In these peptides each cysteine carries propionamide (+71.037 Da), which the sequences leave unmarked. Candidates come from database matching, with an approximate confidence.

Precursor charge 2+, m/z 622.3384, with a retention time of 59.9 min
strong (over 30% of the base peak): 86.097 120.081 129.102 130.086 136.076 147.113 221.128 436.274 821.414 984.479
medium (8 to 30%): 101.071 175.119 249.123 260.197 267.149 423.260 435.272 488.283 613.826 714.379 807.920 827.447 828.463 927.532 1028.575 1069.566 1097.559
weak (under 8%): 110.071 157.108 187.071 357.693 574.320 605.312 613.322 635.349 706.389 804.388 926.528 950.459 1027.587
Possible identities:
1. RTYTLADYLK, 99%
Theoretical neutral mass: 1242.6608 Da
Species: Bos taurus
Neutral mass: 1242.662 Da
Identified fragments: 86.097 -> immonium L/I, 129.102 -> y1-H2O, 130.086 -> y1-NH3, 136.076 -> immonium Y, 147.113 -> y1, 187.071 -> int AD, 260.197 -> y2, 423.260 -> y3, 613.826 -> precursor-NH3^2, 635.349 -> b5, 706.389 -> b6, 804.388 -> b7-NH3, 821.414 -> b7, 984.479 -> b8, 1069.566 -> y9-H2O, 1097.559 -> b9

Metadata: The sample originates from Bos taurus. Kidney cortex and medulla powder was lysed, separated by SDS-PAGE, and each lane cut into 10 slices for in-gel trypsin digestion. Peptides were run on EASY-nLC 1200 C18 nanoLC with a Q Exactive HF Orbitrap; slice data merged per animal. The sample: strain: German Holstein; material: kidney cortex and medulla; medium: total mixed ration, 15% crude protein. Peptides were generated by digestion with trypsin. Which instrument? Q Exactive HF.